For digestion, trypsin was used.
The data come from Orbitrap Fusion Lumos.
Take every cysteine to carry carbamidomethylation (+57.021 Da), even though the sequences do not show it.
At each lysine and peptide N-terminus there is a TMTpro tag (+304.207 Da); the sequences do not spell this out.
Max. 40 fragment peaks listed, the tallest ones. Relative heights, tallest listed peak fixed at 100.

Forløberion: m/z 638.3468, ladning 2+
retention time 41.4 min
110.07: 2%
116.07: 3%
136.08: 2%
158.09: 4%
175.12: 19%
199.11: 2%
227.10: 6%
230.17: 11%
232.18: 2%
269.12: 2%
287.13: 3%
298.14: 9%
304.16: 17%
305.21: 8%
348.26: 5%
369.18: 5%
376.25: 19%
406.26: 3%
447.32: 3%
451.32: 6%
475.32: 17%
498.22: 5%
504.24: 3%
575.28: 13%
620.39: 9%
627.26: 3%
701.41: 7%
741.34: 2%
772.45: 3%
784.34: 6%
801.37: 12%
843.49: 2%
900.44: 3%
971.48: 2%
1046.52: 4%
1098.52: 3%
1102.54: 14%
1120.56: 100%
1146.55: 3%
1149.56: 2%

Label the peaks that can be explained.
158.09 is y1-NH3, 175.12 is y1, 287.13 is y2-NH3, 298.14 is internal-PEA, 304.16 is y2, 305.21 is tag ion, 348.26 is a1, 369.18 is internal-PEAA, 376.25 is b1, 447.32 is a2, 475.32 is b2, 498.22 is internal-PEAAE, 504.24 is y4, 575.28 is y5, 627.26 is internal-PEAAEE, 701.41 is b4, 772.45 is b5, 784.34 is y7-NH3, 801.37 is y7, 843.49 is b6, 900.44 is y8

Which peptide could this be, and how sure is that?
AVPEAAEER
Est. probability: 99%

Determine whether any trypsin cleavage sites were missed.
No, none.

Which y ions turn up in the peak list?
y1, y2, y4, y5, y7 and y8.